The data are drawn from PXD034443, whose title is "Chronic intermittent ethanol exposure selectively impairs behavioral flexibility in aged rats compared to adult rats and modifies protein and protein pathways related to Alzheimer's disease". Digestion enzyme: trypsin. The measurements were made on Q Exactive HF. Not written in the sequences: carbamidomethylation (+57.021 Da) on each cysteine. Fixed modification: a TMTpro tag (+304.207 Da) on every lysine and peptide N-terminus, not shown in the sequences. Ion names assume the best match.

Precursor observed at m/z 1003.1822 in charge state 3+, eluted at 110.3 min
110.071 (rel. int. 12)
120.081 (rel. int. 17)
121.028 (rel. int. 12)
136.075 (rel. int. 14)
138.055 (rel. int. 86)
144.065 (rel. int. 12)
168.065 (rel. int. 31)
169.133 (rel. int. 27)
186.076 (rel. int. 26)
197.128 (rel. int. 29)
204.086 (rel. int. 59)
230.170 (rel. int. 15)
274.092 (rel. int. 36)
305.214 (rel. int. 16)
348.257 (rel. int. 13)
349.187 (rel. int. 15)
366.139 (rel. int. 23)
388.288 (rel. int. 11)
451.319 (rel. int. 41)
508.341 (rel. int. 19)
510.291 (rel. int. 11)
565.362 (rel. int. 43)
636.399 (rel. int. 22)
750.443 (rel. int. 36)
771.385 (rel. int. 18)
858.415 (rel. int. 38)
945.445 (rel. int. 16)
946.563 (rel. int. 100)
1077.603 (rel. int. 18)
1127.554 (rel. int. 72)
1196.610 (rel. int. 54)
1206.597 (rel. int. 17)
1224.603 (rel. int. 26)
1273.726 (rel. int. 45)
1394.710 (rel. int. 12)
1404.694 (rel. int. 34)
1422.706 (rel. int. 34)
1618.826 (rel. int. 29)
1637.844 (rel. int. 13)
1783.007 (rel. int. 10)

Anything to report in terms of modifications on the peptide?
Reportable modification: yes; phosphorylation on S8.

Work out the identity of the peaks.
ion	m/z
y1	451.319
y2	508.341
y3	565.362
y4	636.399
y5	750.443
y7	946.563
y8	1077.603
y10	1273.726
y15	1783.007
b4	771.385
b5	858.415
b6	945.445
b8-H3PO4	1127.554
b9-H3PO4	1224.603
b11-H3PO4	1422.706
int(PV-CO)	169.133
int(PV)	197.128
int(PPTLT)	510.291
Imm-Y	136.075
cleaved tag	305.214

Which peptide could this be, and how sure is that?
ESSYSSLS(+79.97)PPTLTPVMPVNAGGK
Reliability: probable, 95%

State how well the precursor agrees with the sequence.
We calculate m/z 1003.1830, so the error is -0.8 ppm.

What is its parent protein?
Probable JmjC domain-containing histone demethylation protein 2C (Jmjd1c, A0A8I5ZN85), residues 1211 to 1233; the same sequence is also encoded elsewhere (other genes: 1).

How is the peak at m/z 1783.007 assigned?
m/z 1783.007: y15, the last 15 residues (PPTLTPVMPVNAGGK), charge 1+.